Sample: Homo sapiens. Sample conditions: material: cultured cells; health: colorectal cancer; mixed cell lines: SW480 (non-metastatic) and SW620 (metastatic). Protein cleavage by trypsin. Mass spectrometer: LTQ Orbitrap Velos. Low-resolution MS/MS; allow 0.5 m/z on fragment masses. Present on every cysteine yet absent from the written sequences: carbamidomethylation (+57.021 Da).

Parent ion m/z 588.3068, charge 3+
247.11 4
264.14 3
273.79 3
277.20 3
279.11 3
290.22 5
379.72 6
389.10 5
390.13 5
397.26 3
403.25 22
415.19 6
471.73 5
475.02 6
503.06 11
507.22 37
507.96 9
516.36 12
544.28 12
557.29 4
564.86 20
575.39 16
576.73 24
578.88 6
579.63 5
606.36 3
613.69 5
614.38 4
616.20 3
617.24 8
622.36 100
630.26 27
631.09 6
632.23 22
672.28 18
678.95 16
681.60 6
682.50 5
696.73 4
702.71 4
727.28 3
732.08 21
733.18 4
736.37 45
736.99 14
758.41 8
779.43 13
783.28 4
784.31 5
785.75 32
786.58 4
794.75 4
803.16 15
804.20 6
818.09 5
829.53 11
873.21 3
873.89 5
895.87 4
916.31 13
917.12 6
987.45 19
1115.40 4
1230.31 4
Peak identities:
290.22 y2 +DR
403.25 y3 +I
516.36 y4 +L
630.26 y5 +N
758.41 y6 +K
379.72 y6²⁺
829.53 y7 +A
471.73 y8²⁺ +I
507.22 y9²⁺ +A
564.86 y10²⁺ +D
622.36 y11²⁺ +D
678.95 y12²⁺ +I
736.37 y13²⁺ +D
818.09 y14²⁺ +Y
503.06 b9²⁺
389.10 b3-H2O
617.24 b5-H2O
987.45 b9-H2O
785.75 b14-H2O²⁺
264.14 a2
672.28 b12-H2O²⁺ or b12-NH3²⁺
631.09 y5+i
First choice: QYDIDDAIAKNLIDR
P(correct): 0.99
Modified residues: none | Formula: C76H123N21O27 | Calculated monoisotopic mass: 1761.8897 Da | Precursor mass error: +5.0 ppm | Bond coverage: 13 of 14 | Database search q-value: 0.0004 | Species: Homo sapiens